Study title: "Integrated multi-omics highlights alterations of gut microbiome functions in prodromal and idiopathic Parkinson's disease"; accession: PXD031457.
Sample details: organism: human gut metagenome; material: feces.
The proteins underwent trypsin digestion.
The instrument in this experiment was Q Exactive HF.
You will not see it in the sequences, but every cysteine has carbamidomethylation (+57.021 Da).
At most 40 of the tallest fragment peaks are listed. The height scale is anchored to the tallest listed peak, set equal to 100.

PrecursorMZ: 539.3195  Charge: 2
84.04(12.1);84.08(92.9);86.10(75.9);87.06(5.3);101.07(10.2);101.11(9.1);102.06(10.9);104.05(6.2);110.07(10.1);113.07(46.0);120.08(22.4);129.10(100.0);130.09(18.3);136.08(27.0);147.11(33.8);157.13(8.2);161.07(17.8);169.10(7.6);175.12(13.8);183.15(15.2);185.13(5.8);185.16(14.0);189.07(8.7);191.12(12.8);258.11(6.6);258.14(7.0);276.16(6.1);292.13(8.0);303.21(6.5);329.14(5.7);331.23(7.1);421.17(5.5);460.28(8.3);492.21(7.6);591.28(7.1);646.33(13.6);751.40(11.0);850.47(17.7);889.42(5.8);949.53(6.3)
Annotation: 147.11 -> y1, 331.23 -> y3, 460.28 -> y4, 751.40 -> y6, 850.47 -> y7, 949.53 -> y8, 129.10 -> y1-H2O, 130.09 -> y1-NH3, 101.11 -> a1, 329.14 -> internal-QEA, 421.17 -> internal-YQE, 492.21 -> internal-YQEA, 84.04 -> immonium E-H2O, 84.08 -> immonium K-NH3, 86.10 -> immonium L/I, 101.07 -> immonium Q, 102.06 -> immonium E, 136.08 -> immonium Y
Match: KVVYQEAIK
Reliability: confident, 99%
Monoisotopic mass: 1076.6230 Da
Error: +1.3 ppm
Bonds covered: 6 of 8
Neutral mass: 1076.624 Da